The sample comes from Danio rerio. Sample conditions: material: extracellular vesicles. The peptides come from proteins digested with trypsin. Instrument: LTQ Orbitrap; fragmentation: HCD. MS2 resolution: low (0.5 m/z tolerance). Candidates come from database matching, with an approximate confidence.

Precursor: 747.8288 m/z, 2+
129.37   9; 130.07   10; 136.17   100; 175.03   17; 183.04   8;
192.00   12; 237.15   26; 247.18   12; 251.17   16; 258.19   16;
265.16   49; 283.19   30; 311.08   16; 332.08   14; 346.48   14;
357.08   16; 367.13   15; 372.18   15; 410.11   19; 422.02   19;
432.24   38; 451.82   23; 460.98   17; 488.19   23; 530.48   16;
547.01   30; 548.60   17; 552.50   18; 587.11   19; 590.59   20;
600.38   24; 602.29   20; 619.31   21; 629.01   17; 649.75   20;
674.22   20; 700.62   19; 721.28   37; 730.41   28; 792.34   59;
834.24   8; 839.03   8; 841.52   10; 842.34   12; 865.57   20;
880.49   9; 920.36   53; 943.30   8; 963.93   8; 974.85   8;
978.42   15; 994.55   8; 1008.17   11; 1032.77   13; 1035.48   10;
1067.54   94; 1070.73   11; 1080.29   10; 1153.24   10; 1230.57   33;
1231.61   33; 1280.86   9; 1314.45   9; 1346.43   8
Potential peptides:
1. YTYFQASSDQER (0.99)
Theoretical neutral mass: 1493.6423 Da
Error: +0.5 ppm
Bond coverage: 7 of 11
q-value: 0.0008
Taxon: Danio rerio
Marked peaks: [(175.03, "y1"), (432.24, "y3"), (721.28, "y6"), (792.34, "y7"), (920.36, "y8"), (460.98, "y8++"), (1067.54, "y9"), (1230.57, "y10"), (265.16, "b2"), (247.18, "b2-H2O"), (410.11, "b3-H2O"), (237.15, "a2"), (1035.48, "a9")]